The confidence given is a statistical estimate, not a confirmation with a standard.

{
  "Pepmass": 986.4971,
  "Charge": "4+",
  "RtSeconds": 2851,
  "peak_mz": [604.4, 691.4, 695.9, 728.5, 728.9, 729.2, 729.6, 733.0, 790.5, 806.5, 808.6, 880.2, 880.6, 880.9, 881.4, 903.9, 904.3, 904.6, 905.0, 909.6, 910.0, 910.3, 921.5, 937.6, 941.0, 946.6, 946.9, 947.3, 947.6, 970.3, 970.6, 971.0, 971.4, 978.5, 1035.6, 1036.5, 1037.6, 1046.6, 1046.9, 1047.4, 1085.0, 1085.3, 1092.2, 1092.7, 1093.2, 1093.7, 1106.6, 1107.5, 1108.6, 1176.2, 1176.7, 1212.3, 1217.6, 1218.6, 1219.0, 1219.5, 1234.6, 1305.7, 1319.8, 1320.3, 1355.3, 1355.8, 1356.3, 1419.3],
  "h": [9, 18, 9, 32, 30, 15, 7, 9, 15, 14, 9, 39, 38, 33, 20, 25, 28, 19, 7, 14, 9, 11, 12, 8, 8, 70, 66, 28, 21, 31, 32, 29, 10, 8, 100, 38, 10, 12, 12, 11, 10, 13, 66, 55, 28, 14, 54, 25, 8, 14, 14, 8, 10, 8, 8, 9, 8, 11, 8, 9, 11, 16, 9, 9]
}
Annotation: y10+ = 1035.6, y25+++ or b19+++ = 946.6, b12++ = 1092.2, y11+ = 1106.6, y10+ iso1 = 1036.5, y18++ = 880.9, b20+++ = 970.6, y11+ iso1 = 1107.5, y6+ = 691.4, b9++ = 790.5, b14++ or b27+++ = 1176.2, y7+ = 806.5, y8+ = 921.5, b18++ = 1355.3, y13+ = 1305.7, y12-NH3+ = 1217.6, y25++ or b19++ = 1419.3, b8++ = 733.0, y5+ = 604.4, y12-NH3+ iso1 = 1218.6, y12+ = 1234.6, y9+ = 978.5, b28+++ = 1219.0, b17++ = 1319.8
Best candidate: (tmt)-K(tmt)IGYWNEDDK(tmt)FVPAATDAQAGGDN(deam)SSVQN(deam)R (65%); or (tmt)-K(tmt)IGYWNEDDK(tmt)FVPAATDAQAGGDN(deam)SSVQ(deam)NR (30%)
The doubt is over which residue is modified.
Protein match: Glutamate receptor 1 (Gria1, P23818)
Precursor neutral mass: 3941.959 Da

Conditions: The sample under study is from Mus musculus. Sample details: material: cerebral cortex; time: adult; extract: N-glycopeptides (HILIC and multi-lectin enrichment, PNGase F deglycosylated); fraction: 9. The digesting enzyme was trypsin. Run on Orbitrap Fusion Lumos, fragmented with CID. The fragment scans are low resolution (about ±0.5 m/z).